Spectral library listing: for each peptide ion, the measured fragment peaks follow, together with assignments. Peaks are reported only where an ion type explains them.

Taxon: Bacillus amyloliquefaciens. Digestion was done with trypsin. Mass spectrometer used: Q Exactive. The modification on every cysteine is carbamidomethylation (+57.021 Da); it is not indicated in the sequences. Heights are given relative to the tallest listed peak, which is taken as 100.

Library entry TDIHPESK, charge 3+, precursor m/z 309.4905
101.108	2	Imm-K
110.072	53	Imm-H
129.102	100	y1-H2O
130.086	14	y1-NH3
147.113	23	y1
189.087	4	a2
199.072	1	b2-H2O
216.135	5	y2-H2O
217.082	3	b2
230.624	5	y4^2+
234.145	23	y2
299.153	10	y5^2+
314.135	6	int(PES)
345.177	8	y3-H2O
346.149	5	int(HPE-H2O)
363.186	4	y3
364.162	2	int(HPE)
366.177	11	int(DIH)
413.209	2	y7^2+
442.227	3	y4-H2O
451.196	3	int(HPES)
460.240	28	y4
579.288	7	y5-H2O
597.299	4	y5
Probability: 99%

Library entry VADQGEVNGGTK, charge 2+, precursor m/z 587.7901
101.071	16	Imm-Q
102.056	3	Imm-E
129.103	32	y1-H2O
130.087	9	y1-NH3
141.067	4	int(GT-H2O)
143.119	62	a2
147.113	12	y1
159.077	5	int(GT)
171.114	50	b2
187.072	11	int(AD)
216.098	2	int(GGT)
244.094	18	int(DQ)
248.163	3	y2
286.141	18	b3
301.116	2	int(DQG)
305.182	9	y3
315.131	4	int(ADQ)
362.205	26	y4
414.201	4	b4
430.158	3	int(DQGE)
436.218	11	y9-H2O^2+
459.222	4	y5-NH3
476.249	42	y5
575.317	34	y6
686.341	3	y7-H2O
704.363	14	y7
743.367	3	y8-H2O
744.358	7	y8-NH3
761.383	100	y8
871.430	3	y9-H2O
872.413	30	y9-NH3
889.448	22	y9
987.446	5	y10-NH3
1004.468	49	y10
1058.475	7	y11-NH3
1075.505	25	y11
Probability: 99%